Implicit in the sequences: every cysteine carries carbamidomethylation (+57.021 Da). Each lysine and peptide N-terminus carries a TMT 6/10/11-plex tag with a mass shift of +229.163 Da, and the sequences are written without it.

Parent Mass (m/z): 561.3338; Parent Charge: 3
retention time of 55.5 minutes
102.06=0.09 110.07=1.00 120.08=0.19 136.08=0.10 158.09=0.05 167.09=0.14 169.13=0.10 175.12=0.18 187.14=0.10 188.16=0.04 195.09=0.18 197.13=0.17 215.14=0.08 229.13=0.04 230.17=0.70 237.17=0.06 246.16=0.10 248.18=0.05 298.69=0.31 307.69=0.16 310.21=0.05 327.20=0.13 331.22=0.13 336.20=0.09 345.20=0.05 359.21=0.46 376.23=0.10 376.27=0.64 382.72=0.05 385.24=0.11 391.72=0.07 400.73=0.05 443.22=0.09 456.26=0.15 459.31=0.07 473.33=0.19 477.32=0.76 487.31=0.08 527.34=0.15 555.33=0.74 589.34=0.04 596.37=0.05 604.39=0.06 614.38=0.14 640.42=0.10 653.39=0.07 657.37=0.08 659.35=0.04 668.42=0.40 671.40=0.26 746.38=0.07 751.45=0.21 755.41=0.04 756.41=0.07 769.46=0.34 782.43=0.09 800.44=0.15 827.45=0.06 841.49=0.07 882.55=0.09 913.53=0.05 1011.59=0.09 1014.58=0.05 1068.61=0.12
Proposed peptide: EPVITLEGHTK [99%]
Precursor error: -1.2 ppm
Bond coverage: 10 of 10
Protein match: Coronin-1A (Coro1a, O89053)
Position in protein: 122-132
Organism: Mus musculus
Observed mass: 1680.980 Da
Residues whose order the peaks leave open: none
Fragment assignments:
m/z 110.07: imm. H
m/z 477.32: y2
m/z 555.33: b3
m/z 230.17: whole tag
m/z 376.27: y1
m/z 359.21: b1
m/z 668.42: b4
m/z 769.46: b5
m/z 298.69: y3-H2O++
m/z 671.40: y4
m/z 751.45: b5-H2O
m/z 195.09: internal-GH
m/z 197.13: internal-PV
m/z 307.69: y3++
m/z 456.26: b2
m/z 800.44: y5
m/z 527.34: a3
m/z 614.38: y3
m/z 167.09: internal-GH-CO
m/z 327.20: y4-H2O++
m/z 331.22: a1
m/z 1068.61: b8
m/z 640.42: a4
m/z 169.13: internal-PV-CO
m/z 187.14: internal-IT-CO
m/z 336.20: y4++
m/z 1011.59: b7
m/z 782.43: y5-H2O
m/z 102.06: imm. E
m/z 882.55: b6
m/z 215.14: internal-IT
m/z 653.39: y4-H2O
m/z 391.72: y5-H2O++
m/z 459.31: y2-H2O
m/z 841.49: precursor++
m/z 596.37: y3-H2O
m/z 400.73: y5++
m/z 1014.58: y7
m/z 913.53: y6
m/z 310.21: internal-PVI

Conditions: The sample analysed here came from Mus musculus. Sample details: material: CD4+ T cell blasts; extract: streptavidin affinity purification; mixed: p110δ-AviTag vs control pull-down, unstimulated vs TCR-stimulated. The proteins had been digested by trypsin. Setup: Q Exactive Plus, HCD.